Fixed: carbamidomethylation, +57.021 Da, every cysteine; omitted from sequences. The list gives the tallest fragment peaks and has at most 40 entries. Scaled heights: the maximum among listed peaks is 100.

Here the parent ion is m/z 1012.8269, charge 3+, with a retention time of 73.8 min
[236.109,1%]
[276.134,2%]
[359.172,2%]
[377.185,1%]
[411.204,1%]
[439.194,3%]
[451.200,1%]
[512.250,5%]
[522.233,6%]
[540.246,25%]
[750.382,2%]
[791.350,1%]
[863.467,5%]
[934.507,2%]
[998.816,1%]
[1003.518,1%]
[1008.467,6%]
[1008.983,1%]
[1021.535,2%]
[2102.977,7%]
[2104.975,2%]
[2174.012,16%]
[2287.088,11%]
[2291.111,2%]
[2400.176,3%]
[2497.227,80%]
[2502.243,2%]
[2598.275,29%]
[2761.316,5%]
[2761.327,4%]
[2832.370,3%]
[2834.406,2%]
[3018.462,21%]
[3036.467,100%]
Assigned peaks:
m/z 791.350: y6
m/z 1008.467: y17 2+
m/z 2102.977: y18
m/z 2174.012: y19
m/z 2287.088: y20
m/z 2400.176: y21
m/z 2497.227: y22
m/z 2598.275: y23
m/z 2761.327: y24
m/z 2832.370: y25
m/z 276.134: b3
m/z 439.194: b4
m/z 540.246: b5
m/z 750.382: b7
m/z 863.467: b8
m/z 934.507: b9
m/z 1021.535: b10
m/z 522.233: b5-H2O
m/z 1003.518: b10-H2O
m/z 411.204: a4
m/z 512.250: a5
m/z 3036.467: prec
Best match: GFAYTPIIASGNNANVLHYIENNQQCK
Reliability: high, 90%
Modifications: only the fixed ones
Elemental formula: C133H202N38O42S
Monoisotopic mass: 3035.4560 Da
Share of listed intensity explained: 89%
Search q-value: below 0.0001
Neutral mass: 3035.459 Da

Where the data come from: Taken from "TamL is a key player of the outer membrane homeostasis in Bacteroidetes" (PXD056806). The sample originates from Flavobacterium johnsoniae. Experimental condition: medium: CYE medium. The protein sample was treated with trypsin for digestion. Instrument | timsTOF Pro.